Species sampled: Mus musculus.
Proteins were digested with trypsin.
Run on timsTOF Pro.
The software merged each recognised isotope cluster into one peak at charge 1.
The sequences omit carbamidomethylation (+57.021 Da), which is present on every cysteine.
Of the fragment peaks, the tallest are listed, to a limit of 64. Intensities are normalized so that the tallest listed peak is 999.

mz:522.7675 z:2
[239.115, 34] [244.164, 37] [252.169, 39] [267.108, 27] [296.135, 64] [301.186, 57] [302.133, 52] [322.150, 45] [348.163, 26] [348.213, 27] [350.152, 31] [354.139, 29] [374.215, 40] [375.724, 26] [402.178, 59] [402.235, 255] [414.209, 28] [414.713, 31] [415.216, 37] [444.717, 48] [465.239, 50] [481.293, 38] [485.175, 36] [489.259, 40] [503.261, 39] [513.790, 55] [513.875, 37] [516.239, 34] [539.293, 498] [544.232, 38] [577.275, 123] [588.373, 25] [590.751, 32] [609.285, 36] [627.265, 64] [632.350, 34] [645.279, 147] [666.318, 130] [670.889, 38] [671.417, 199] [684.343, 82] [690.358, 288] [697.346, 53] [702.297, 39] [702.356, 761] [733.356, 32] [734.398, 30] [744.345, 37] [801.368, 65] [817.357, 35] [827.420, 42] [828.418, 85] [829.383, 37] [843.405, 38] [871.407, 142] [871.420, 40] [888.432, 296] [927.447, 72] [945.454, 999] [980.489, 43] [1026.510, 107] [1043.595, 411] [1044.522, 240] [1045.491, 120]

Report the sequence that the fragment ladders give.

Precursor (2+) at m/z 522.7675: neutral mass 1043.520 Da.

We read the y series from the C-terminus, starting from water plus a proton (19.018):
y2 244.164: +225.146 = possibly K + P
y3 301.186: +57.022 = G
y4 402.235: +101.049 = T
y5 539.293: +137.058 = H
y6 702.356: +163.063 = Y
y7 888.432: +186.076 = W
y8 945.454: +57.022 = G
From the last y ion to the whole peptide (MH+): 99.07 = V

b ladder (N-terminus first), start = proton (1.007):
b(n) 744.345: +743.338 = residues not identified by this step
b(n) 801.368: +57.023 = G
End of the b ladder to MH+ - H2O: 225.15 = possibly K + P

Reading, N- to C-terminus: VGWYHTG[225.146 Da] (unresolved stretches are given as masses).

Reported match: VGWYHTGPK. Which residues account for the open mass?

225.146 Da is PK, whose residues add up to 225.148.
The whole peptide comes to 1043.519 Da, against 1043.520 measured.

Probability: 0.99
Peaks accounted for: HT internal 239.115, y2 244.164, HTG internal 296.135, y3 301.186, b5 2+ 322.150, WY internal 350.152, YHT internal 402.178, y4 402.235, y7 2+ 444.717, y5 539.293, GWYH internal 544.232, y6-H2O 684.343, y6 702.356, b6 744.345, b7 801.368, y7-NH3 871.407, y7 888.432, y8-H2O 927.447, y8 945.454, parent 1044.522